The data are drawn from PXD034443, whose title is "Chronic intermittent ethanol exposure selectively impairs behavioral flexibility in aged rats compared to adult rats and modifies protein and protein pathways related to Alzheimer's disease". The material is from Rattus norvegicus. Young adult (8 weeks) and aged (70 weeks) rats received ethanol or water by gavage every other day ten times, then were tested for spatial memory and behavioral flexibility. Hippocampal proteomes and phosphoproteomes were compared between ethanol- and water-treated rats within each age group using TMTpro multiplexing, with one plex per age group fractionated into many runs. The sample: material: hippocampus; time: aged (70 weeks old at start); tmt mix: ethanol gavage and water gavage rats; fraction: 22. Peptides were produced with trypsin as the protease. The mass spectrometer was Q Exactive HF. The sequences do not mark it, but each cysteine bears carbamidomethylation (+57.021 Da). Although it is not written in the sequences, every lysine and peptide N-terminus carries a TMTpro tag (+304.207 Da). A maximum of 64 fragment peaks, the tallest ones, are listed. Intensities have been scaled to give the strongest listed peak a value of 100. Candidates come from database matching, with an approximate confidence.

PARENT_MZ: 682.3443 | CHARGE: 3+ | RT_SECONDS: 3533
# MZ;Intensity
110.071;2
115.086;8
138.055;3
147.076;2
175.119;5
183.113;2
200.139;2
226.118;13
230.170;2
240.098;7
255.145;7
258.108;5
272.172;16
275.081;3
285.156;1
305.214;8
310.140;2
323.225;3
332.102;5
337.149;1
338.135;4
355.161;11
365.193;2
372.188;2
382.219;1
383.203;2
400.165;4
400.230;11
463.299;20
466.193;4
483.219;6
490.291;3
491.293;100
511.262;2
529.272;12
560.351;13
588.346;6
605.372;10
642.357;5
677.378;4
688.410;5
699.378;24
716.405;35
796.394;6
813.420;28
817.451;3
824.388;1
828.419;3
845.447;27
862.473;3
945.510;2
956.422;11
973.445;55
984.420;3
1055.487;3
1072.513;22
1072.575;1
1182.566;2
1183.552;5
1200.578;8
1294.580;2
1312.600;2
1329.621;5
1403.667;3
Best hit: WPQEQVCNGLEQPR
How sure: 99%
Other possibilities: -
Calculated monoisotopic mass: 2044.0121 Da
Precursor error: -0.5 ppm
Backbone bonds with an ion: 13 of 13
Peaks accounted for:
mz,ion
491.293,b1
973.445,y8
716.405,b3
813.420,y7
845.447,b4
699.378,y6
1072.513,y9
463.299,a1
272.172,y2
560.351,a2
226.118,int PQ
529.272,y4
956.422,y8-17
355.161,int PQE
400.230,y3
305.214,intact tag
1200.578,y10
255.145,y2-17
240.098,int QE-18
588.346,b2
796.394,y7-17
483.219,int PQEQ
642.357,y5
1183.552,y10-17
1329.621,y11
258.108,int QE
175.119,y1
688.410,a3
332.102,int CNG
1055.487,y9-17
817.451,a4
828.419,b4-17
1403.667,b9
275.081,int CN
383.203,y3-17
1312.600,y11-17
511.262,y4-18
1182.566,y10-18
337.149,int PQE-18
285.156,int NGL
1072.575,b6
382.219,y3-18